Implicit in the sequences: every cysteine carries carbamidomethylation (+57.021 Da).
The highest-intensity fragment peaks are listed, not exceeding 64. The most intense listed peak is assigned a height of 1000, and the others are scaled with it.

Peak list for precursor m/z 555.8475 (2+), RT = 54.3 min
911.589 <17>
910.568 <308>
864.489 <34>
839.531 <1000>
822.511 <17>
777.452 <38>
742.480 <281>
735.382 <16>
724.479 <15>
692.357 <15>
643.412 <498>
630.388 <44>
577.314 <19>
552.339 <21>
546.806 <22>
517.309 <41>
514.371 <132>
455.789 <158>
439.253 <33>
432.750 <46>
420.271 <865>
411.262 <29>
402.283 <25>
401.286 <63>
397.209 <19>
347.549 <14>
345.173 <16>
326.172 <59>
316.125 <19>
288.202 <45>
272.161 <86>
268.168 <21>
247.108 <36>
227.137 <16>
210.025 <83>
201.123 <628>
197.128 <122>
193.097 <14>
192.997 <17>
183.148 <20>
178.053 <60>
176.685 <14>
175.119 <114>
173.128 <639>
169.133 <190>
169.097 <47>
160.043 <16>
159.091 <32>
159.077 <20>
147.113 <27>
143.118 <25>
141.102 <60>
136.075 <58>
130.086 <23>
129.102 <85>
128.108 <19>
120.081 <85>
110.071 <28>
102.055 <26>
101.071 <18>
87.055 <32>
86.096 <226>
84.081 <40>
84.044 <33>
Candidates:
- SLAPVELLLR, 0.99
Molecular formula: C51H91N13O14; Precursor error: -0.4 ppm; Matched intensity: 83%; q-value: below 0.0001; Source protein: Serine/threonine-protein kinase N1 (Pkn1, P70268); Measured neutral mass: 1109.680 Da; Stretches of unproven order: S1-L2
Peak labels: 175.119 y1; 288.202 y2; 401.286 y3; 514.371 y4; 643.412 y5; 742.480 y6; 839.531 y7; 420.271 y7^2; 910.568 y8; 455.789 y8^2; 201.123 b2; 272.161 b3; 822.511 y7-17; 411.262 y7-18^2; 173.128 a2; 141.102 internal AP-28; 169.097 internal AP; 169.133 internal PV-28; 197.128 internal PV; 326.172 internal PVE; 397.209 internal APVE; 439.253 internal PVEL; 552.339 internal PVELL; 84.044 imm. E-18; 86.096 imm. L/I; 102.055 imm. E

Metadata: The sample originates from Mus musculus. The peptides result from digestion with trypsin. Mass spectrometer: Orbitrap Eclipse. Fragmentation method: HCD.